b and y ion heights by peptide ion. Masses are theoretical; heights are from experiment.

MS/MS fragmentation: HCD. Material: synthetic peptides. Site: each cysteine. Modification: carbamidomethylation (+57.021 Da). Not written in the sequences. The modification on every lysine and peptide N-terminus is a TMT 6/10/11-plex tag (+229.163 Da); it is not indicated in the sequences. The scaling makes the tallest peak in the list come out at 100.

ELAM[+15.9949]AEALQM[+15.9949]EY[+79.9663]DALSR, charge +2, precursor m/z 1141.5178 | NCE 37
446.27 100 "y4"
359.21 94 "b1"
543.33 71 "b3"
472.30 61 "b2"
175.12 34 "y1"
961.49 20 "b7"
262.15 18 "y2"
890.45 18 "b6"
690.37 14 "b4"
804.33 12 "y6"
1074.57 12 "b8"
375.24 10 "y3"
761.41 8 "b5"
933.37 7 "y7"
561.30 6 "y5"
1202.63 6 "b9"
1392.59 2 "y11"

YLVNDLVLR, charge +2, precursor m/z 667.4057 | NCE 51
175.12 100 "y1"
393.23 100 "b1"
506.32 85 "b2"
834.46 58 "b5"
605.39 37 "b3"
500.36 34 "y4"
288.20 17 "y2"
719.43 17 "b4"
387.27 7 "y3"
729.43 3 "y6"
615.38 2 "y5"
828.49 2 "y7"
941.58 1 "y8"
947.54 1 "b6"

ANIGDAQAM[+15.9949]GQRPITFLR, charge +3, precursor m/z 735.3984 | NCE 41
175.12 100 "y1"
700.38 89 "b5"
415.25 51 "b2"
746.46 45 "y6"
301.21 36 "b1"
771.42 26 "b6"
528.33 20 "b3"
899.48 15 "b7"
536.32 14 "y4"
585.36 14 "b4"
544.32 11 "y9^2+"
970.52 10 "b8"
288.20 8 "y2"
435.27 8 "y3"
649.40 4 "y5"
515.81 3 "y8^2+"
451.78 2 "y7^2+"
952.49 2 "y17^2+"
373.73 1 "y6^2+"

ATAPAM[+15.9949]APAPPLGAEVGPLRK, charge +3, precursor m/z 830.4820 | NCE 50
473.29 100 "b3"
641.38 73 "b5"
402.26 67 "b2"
301.21 51 "b1"
376.28 33 "y1"
570.34 13 "b4"
898.60 7 "y6"
788.42 6 "b6"
1155.70 6 "y9"
1365.84 6 "y11"
683.42 5 "y11^2+"
767.47 5 "y13^2+"
799.54 5 "y5"
742.51 4 "y4"
859.45 3 "b7"
1268.79 3 "y10"
449.81 2 "y6^2+"
532.38 2 "y2"
578.36 2 "y9^2+"
731.95 2 "y12^2+"
1027.65 2 "y7"
1098.68 2 "y8"
1462.89 2 "y12"
400.27 1 "y5^2+"

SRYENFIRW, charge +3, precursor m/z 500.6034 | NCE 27
513.76 100 "b6^2+"
570.31 79 "b7^2+"
735.39 61 "y5"
621.35 40 "y4"
383.21 39 "b4^2+"
440.23 39 "b5^2+"
474.28 33 "y3"
205.10 23 "y1"
237.16 23 "b2^2+"
361.20 23 "y2"
648.36 12 "b8^2+"
864.44 11 "y6"
1027.50 11 "y7"
1026.52 7 "b6"
318.69 4 "b3^2+"

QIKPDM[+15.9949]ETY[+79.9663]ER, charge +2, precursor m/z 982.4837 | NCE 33
1040.65 100 "b5"
828.57 94 "b3"
358.23 52 "b1"
175.12 51 "y1"
924.32 46 "y6"
471.31 36 "b2"
1136.40 36 "y8"
648.24 29 "y4"
803.87 13 "y10^2+"
547.19 11 "y3"
895.43 9 "b10^2+"
1316.73 9 "b7"
520.83 8 "b5^2+"
1789.85 8 "b10"
1493.65 6 "y9"
747.33 5 "y9^2+"
304.16 4 "y2"
777.28 3 "y5"

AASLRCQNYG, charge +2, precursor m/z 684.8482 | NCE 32
565.80 100 "b8^2+"
1068.49 94 "y9"
647.33 86 "b9^2+"
301.21 49 "b1"
997.45 48 "y8"
572.36 42 "b4"
372.24 33 "b2"
459.28 31 "b3"
444.75 29 "b6^2+"
364.73 26 "b5^2+"
239.10 20 "y2"
508.78 15 "b7^2+"
1130.59 14 "b8"
728.46 13 "b5"
910.42 12 "y7"
1016.55 12 "b7"
797.34 10 "y6"
888.49 8 "b6"
353.15 7 "y3"
641.23 7 "y5"

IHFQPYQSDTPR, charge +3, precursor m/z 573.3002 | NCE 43
343.25 100 "b1"
480.31 96 "b2"
175.12 40 "y1"
272.17 32 "y2"
373.22 19 "y3"
240.66 14 "b2^2+"
627.38 14 "b3"
575.28 7 "y5"
703.34 7 "y6"
866.40 7 "y7"
963.45 7 "y8"
378.22 4 "b4^2+"
755.44 4 "b4"
314.19 2 "b3^2+"
488.25 2 "y4"

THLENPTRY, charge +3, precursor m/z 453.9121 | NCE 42
468.28 100 "b2"
331.22 52 "b1"
536.28 38 "y4"
182.08 20 "y1"
650.33 20 "y5"
234.64 14 "b2^2+"
338.18 14 "y2"
779.37 12 "y6"
439.23 8 "y3"
581.36 7 "b3"
268.64 3 "y4^2+"
355.71 3 "b4^2+"
710.40 3 "b4"

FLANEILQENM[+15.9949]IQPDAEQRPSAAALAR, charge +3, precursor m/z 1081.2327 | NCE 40
804.45 100 "b5"
377.24 73 "b1"
620.84 72 "y12^2+"
756.44 63 "y8"
917.53 58 "b6"
175.12 56 "y1"
490.32 48 "b2"
561.36 34 "b3"
675.40 34 "b4"
520.80 30 "y10^2+"
1030.61 30 "b7"
726.88 12 "y14^2+"
1158.67 11 "b8"
1240.68 10 "y12"
1401.76 8 "b10"
246.16 7 "y2"
572.35 7 "y6"
1287.71 7 "b9"
430.28 6 "y4"
501.31 6 "y5"
359.24 5 "y3"
659.38 5 "y7"
847.45 5 "y16^2+"
1040.60 5 "y10"
790.91 4 "y15^2+"
456.77 3 "y9^2+"
1452.76 3 "y14"
585.32 2 "y11^2+"
678.35 2 "y13^2+"
378.72 1 "y8^2+"
912.54 1 "y9"
1376.69 1 "y25^2+"
1548.79 1 "b11"

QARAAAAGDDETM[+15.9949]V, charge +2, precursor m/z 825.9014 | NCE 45
578.80 100 "b10^2+"
521.29 47 "b9^2+"
358.23 29 "b1"
1156.59 27 "b10"
1041.56 21 "b9"
643.32 19 "b11^2+"
265.12 13 "y2"
429.27 13 "b2"
435.26 9 "b7^2+"
463.77 9 "b8^2+"
585.37 9 "b3"
798.48 6 "b6"
727.44 4 "b5"
926.54 4 "b8"
118.09 3 "y1"
366.17 3 "y3"
656.40 3 "b4"
693.84 3 "b12^2+"
1285.63 3 "b11"

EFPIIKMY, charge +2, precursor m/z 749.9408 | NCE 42
359.21 100 "b1"
506.28 54 "b2"
716.42 41 "b4"
670.38 32 "y3"
603.33 31 "b3"
993.60 31 "y6"
783.46 25 "y4"
829.50 18 "b5"
593.88 11 "b6^2+"
1140.67 10 "y7"
896.55 5 "y5"

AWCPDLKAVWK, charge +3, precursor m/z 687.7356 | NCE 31
601.90 100 "y6^2+"
859.40 51 "b5"
707.94 23 "y8^2+"
665.37 20 "b7^2+"
787.96 18 "y9^2+"
301.21 17 "b1"
562.36 17 "y2"
700.89 16 "b8^2+"
750.43 16 "b9^2+"
881.00 15 "y10^2+"
376.28 14 "y1"
732.46 13 "y4"
647.32 12 "b3"
487.29 10 "b2"
661.42 9 "y3"
843.47 6 "b10^2+"
545.36 5 "y5^2+"

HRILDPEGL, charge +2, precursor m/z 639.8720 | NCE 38
432.77 100 "b5^2+"
864.53 9 "b5"
545.81 7 "b7^2+"
415.22 6 "y4"
375.25 4 "b4^2+"
481.29 3 "b6^2+"
132.10 2 "y1"
189.12 2 "y2"
574.32 2 "b8^2+"
367.23 1 "b1"